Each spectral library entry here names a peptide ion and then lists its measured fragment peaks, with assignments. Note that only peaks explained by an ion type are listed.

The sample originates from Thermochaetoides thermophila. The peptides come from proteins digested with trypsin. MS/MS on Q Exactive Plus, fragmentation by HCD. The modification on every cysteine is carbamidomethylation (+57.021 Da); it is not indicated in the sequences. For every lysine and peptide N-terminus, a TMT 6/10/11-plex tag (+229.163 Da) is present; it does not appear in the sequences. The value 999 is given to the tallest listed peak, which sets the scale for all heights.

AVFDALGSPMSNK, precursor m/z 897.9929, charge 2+
230.169 | 690 [cleaved tag]; 273.212 | 148 [a1]; 301.206 | 463 [b1];
372.280 | 145 [a2]; 376.274 | 237 [y1]; 400.274 | 453 [b2];
490.317 | 144 [y2]; 519.347 | 42 [a3]; 547.343 | 189 [b3];
577.349 | 256 [y3]; 662.370 | 999 [b4]; 705.411 | 51 [a5];
708.388 | 41 [y4]; 733.406 | 501 [b5]; 805.442 | 833 [y5];
818.494 | 72 [a6]; 846.490 | 386 [b6]; 888.987 | 181 [precursor-H2O^2];
889.487 | 238 [precursor-NH3^2]; 892.474 | 227 [y6]; 903.511 | 264 [b7];
949.495 | 654 [y7]; 962.551 | 113 [a8]; 972.534 | 68 [b8-H2O];
990.544 | 357 [b8]; 1062.579 | 242 [y8]; 1133.616 | 511 [y9];
1248.644 | 160 [y10]; 1305.674 | 36 [b11]; 1395.710 | 210 [y11];
1419.718 | 37 [b12]; 1494.778 | 93 [y12]
How sure: 0.99

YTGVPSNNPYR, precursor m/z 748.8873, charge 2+
136.075 | 105 [imm Y]; 175.119 | 302 [y1]; 230.170 | 679 [cleaved tag];
365.238 | 253 [a1]; 393.233 | 372 [b1]; 413.176 | 119 [internal PSNN];
418.207 | 324 [y3-NH3]; 435.233 | 176 [y3]; 494.281 | 212 [b2];
532.250 | 117 [y4-NH3]; 551.301 | 395 [b3]; 622.374 | 336 [a4];
650.370 | 999 [b4]; 739.876 | 163 [precursor-H2O^2]; 740.369 | 170 [precursor-NH3^2];
830.379 | 124 [y7-NH3]; 834.458 | 88 [b6]; 847.405 | 877 [y7];
946.471 | 72 [y8]; 948.498 | 169 [b7]; 1003.497 | 352 [y9];
1062.539 | 434 [b8]; 1104.541 | 689 [y10]
How sure: 0.99

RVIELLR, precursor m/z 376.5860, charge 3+
102.055 | 55 [imm E]; 112.087 | 156 [imm R-NH3]; 158.092 | 233 [y1-NH3];
175.119 | 979 [y1]; 185.164 | 55 [internal VI-CO]; 193.639 | 375 [b1^2];
199.180 | 77 [internal LL-CO]; 213.158 | 47 [internal VI]; 215.138 | 82 [internal IE-CO];
227.175 | 55 [internal LL]; 230.170 | 89 [cleaved tag]; 243.134 | 143 [internal IE];
271.176 | 223 [y2-NH3]; 288.202 | 306 [y2]; 299.714 | 83 [b3^2];
364.236 | 999 [b4^2]; 384.259 | 62 [y3-NH3]; 386.271 | 55 [b1];
401.286 | 607 [y3]; 420.778 | 307 [b5^2]; 468.312 | 814 [b2-NH3];
477.318 | 74 [b6^2]; 485.339 | 50 [b2]; 512.318 | 316 [y4-H2O];
530.329 | 997 [y4]; 581.396 | 255 [b3-NH3]; 643.413 | 383 [y5];
699.472 | 52 [a4]; 710.439 | 182 [b4-NH3]; 727.465 | 285 [b4];
742.482 | 253 [y6]; 812.555 | 64 [a5]; 840.548 | 105 [b5]
How sure: 0.99

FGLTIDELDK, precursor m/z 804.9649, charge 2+
120.081 | 150 [imm F]; 230.170 | 980 [cleaved tag]; 349.243 | 139 [a1];
376.275 | 999 [y1]; 377.238 | 211 [b1]; 434.259 | 157 [b2];
491.301 | 142 [y2]; 519.347 | 117 [a3]; 547.343 | 208 [b3];
604.384 | 141 [y3]; 648.391 | 204 [b4]; 733.426 | 320 [y4];
761.477 | 130 [b5]; 795.965 | 80 [precursor-H2O^2]; 796.471 | 115 [precursor-H2O^2 M+1];
848.454 | 234 [y5]; 876.502 | 418 [b6]; 961.544 | 115 [y6];
1005.541 | 226 [b7]; 1062.588 | 202 [y7]; 1118.622 | 55 [b8];
1232.697 | 165 [y9]; 1233.662 | 460 [b9]
How sure: 0.99